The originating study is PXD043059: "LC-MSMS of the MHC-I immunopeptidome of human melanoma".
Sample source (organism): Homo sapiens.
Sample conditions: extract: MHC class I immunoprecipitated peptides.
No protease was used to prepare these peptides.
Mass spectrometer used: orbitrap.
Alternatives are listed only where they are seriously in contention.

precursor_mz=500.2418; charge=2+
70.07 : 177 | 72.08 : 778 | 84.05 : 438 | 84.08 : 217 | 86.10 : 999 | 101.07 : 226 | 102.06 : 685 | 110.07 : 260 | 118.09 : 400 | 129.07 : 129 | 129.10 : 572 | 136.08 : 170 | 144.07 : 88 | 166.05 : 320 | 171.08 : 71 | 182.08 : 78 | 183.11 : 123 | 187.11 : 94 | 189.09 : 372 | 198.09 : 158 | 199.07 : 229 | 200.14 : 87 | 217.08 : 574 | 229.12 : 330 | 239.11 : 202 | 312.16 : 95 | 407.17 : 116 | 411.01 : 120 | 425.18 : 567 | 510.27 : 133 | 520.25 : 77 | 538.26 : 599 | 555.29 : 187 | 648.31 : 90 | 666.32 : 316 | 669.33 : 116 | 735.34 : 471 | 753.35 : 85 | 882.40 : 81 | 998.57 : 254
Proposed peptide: HTADIQSEV - near certain
Mods: none; Elemental formula: C41H66N12O17; Calculated mass: 998.4669 Da; Error: +2.2 ppm; Explained intensity: 72%; Cleavages seen: 6 of 8; Protein match: Hepatocyte growth factor receptor (MET, P08581); Residues: 150-158; Protein's organism: Homo sapiens; Measured neutral mass: 998.469 Da; Order taken from the database: H1-T2, A3-D4
Ions assigned: 118.09 [y1]; 239.11 [b2]; 425.18 [b4]; 538.26 [b5]; 666.32 [b6]; 753.35 [b7]; 882.40 [b8]; 229.12 [y2-H2O]; 407.17 [b4-H2O]; 520.25 [b5-H2O]; 648.31 [b6-H2O]; 735.34 [b7-H2O]; 510.27 [a5]; 189.09 [SE-CO internal]; 199.07 [SE-H2O internal]; 217.08 [SE internal]; 72.08 [imm V]; 84.05 [imm E-H2O]; 86.10 [imm L/I]; 101.07 [imm Q]; 102.06 [imm E]; 110.07 [imm H]